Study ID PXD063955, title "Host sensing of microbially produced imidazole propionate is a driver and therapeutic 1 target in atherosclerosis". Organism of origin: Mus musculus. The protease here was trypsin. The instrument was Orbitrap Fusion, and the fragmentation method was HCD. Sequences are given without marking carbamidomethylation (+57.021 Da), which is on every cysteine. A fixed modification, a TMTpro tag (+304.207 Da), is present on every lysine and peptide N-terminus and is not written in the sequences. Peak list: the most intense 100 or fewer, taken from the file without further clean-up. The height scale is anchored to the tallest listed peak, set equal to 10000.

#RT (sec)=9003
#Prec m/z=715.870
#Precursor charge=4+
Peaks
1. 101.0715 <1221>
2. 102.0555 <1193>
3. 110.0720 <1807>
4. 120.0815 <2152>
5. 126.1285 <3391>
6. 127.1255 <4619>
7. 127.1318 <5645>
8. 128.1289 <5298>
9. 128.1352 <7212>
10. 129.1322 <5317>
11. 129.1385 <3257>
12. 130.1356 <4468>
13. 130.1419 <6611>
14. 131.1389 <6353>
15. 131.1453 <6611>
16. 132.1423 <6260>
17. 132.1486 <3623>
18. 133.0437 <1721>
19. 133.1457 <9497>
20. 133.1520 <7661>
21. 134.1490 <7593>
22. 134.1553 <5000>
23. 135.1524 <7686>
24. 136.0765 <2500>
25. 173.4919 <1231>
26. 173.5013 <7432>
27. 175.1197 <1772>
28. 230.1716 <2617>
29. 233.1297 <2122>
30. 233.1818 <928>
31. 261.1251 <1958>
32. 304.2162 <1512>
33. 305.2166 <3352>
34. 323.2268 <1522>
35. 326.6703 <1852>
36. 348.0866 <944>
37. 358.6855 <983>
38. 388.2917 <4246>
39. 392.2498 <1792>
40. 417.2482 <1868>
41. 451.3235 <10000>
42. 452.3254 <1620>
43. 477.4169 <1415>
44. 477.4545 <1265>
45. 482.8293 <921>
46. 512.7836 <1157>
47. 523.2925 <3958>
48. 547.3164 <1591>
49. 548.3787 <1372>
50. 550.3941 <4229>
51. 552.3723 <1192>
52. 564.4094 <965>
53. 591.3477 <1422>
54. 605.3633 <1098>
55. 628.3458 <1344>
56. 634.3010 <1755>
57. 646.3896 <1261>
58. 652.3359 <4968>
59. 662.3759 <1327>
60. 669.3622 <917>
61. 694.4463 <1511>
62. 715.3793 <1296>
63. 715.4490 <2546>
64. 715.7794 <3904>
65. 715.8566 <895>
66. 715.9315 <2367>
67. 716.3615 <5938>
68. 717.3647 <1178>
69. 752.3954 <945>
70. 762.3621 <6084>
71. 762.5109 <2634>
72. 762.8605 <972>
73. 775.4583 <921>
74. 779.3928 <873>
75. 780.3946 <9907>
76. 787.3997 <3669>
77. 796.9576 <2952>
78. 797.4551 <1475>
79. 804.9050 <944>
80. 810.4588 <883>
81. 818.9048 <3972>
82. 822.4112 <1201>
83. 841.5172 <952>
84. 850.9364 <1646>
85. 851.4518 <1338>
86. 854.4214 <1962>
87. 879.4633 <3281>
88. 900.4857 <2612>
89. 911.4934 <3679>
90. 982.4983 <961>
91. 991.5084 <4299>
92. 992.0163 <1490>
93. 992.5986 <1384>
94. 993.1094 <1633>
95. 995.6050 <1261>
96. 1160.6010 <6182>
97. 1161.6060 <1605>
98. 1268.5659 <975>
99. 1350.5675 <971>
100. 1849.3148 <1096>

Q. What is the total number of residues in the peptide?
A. The peptide is 20 residues long.

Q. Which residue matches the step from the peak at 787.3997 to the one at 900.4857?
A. Taking the difference yields 113.0860, in agreement with leucine or isoleucine (L/I), residue mass 113.0841.

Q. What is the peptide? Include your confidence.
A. SMEQVCGGDKPYIAPSDLER
Probability: 0.99

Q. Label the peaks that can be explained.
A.
b4+: 780.3946
reporter: 133.1457
reporter: 135.1524
reporter: 133.1520
reporter: 134.1490
reporter: 128.1352
reporter: 130.1419
reporter: 131.1453
reporter: 131.1389
reporter: 132.1423
y10+: 1160.6010
reporter: 127.1318
reporter: 129.1322
reporter: 128.1289
reporter: 134.1553
b3+: 652.3359
reporter: 127.1255
reporter: 130.1356
y15++: 991.5084
b2+: 523.2925
y14++: 911.4934
y7+: 787.3997
reporter: 132.1486
reporter: 126.1285
tag ion: 305.2166
b5+: 879.4633
reporter: 129.1385
y11++: 796.9576
y8+: 900.4857
Imm-Y: 136.0765
y3+: 417.2482
b1+: 392.2498
y1+: 175.1197
Imm-C(cam): 133.0437
b10++: 850.9364
y10+ M+1: 1161.6060
y15++ M+1: 992.0163
y11++ M+1: 797.4551
Imm-Q: 101.0715
Imm-E: 102.0555
int. GDK: 605.3633
y6++: 358.6855
b9+: 1268.5659
y15-H2O++: 982.4983
a4+: 752.3954

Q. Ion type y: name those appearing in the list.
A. y1, y3, y6, y7, y8, y10, y11, y14 and y15.

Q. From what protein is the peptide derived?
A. Atlastin-2 (Atl2, Q6PA06), residues 397 to 416.